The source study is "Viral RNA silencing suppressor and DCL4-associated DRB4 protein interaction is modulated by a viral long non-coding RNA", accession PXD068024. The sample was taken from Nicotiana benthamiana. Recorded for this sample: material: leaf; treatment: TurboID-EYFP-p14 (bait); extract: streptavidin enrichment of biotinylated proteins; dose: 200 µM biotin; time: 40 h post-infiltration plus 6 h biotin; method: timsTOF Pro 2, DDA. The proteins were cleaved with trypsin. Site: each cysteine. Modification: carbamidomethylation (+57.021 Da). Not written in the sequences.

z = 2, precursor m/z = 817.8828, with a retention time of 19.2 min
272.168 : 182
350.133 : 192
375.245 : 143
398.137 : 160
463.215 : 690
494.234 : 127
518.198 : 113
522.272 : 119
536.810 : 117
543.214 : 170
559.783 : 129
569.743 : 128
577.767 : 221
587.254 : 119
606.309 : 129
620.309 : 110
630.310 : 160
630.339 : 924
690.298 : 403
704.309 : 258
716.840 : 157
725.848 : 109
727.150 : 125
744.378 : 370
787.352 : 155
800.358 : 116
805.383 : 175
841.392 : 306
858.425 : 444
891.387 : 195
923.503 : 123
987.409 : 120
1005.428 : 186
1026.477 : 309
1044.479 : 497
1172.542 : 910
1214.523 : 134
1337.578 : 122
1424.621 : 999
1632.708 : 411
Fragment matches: {"y2 +PR": 272.168, "y5 +PNF": 630.339, "y6 +N": 744.378, "y7 +N": 858.425, "y8²⁺ +E": 494.234, "y9 +G": 1044.479, "y10 +Q": 1172.542, "b3 +ADY": 350.133, "b4 +L": 463.215, "b8": 891.387, "b9 +N": 1005.428, "y7-NH3": 841.392, "y9-H2O": 1026.477, "y10-H2O²⁺": 577.767, "b9-H2O": 987.409}
Proposed sequence: ADYLQGENNPNFPR
Confidence in the match: confident
Theoretical neutral mass: 1633.7485 Da | Precursor error: +1.6 ppm | Intensity explained: 54% | Backbone bonds with an ion: 8 of 13 | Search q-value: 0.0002 | Neutral mass: 1633.751 Da | Residues whose order the peaks leave open: A1-Y3, P10-F12, P13-R14